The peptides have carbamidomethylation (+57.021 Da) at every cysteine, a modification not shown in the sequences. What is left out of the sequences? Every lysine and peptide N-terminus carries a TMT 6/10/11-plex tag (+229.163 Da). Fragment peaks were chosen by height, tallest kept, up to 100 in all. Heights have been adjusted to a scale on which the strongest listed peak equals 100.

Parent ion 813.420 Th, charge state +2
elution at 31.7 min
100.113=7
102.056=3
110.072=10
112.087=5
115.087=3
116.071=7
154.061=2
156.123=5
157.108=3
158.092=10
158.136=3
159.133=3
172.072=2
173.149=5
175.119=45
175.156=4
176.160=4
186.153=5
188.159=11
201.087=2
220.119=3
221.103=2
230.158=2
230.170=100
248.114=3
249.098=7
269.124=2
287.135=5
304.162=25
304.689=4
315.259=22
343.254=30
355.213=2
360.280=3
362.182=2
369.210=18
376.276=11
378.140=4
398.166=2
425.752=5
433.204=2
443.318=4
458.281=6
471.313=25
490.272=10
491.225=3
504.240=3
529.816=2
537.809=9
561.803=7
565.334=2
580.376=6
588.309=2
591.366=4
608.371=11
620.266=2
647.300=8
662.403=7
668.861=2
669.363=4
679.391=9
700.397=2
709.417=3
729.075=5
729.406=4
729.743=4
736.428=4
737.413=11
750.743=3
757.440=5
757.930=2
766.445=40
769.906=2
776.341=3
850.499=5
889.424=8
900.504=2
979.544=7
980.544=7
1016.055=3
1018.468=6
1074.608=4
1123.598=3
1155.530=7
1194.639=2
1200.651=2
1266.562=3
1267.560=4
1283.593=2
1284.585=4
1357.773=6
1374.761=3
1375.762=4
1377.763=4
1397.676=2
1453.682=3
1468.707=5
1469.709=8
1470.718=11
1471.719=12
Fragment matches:
ion	m/z
y1 +R	175.119
y2 +E	304.162
y3 +E	433.204
y4 +A	504.240
y5 +E(+14.02)	647.300
y6 +E	776.341
y7 +L	889.424
y8 +E	1018.468
y9 +H	1155.530
y10 +Q	1283.593
b1 +I	343.254
b2 +Q	471.313
b3 +H	608.371
b4 +E	737.413
b5 +L	850.499
b5^2	425.752
b6 +E	979.544
b6^2	490.272
b7^2 +E(+14.02)	561.803
y1-H2O	157.108
y1-NH3	158.092
y2-NH3	287.135
y10-NH3	1266.562
a1	315.259
a2	443.318
a3	580.376
a4	709.417
Imm-E	102.056
Imm-H	110.072
Imm-R-NH3	112.087
cleaved tag	230.170
b6 isotope	980.544
y10-NH3 isotope	1267.560
y10 isotope	1284.585
Match: IQHELEE(+14.02)AEER
Estimated probability: 45%
Next best: LQHELEE(+14.02)AEER, probability 45%
Precursor neutral mass: 1624.825 Da

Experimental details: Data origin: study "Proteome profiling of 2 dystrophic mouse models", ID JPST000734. The biological source of the sample is Mus musculus. Digested with trypsin. Measured on Q Exactive (HCD).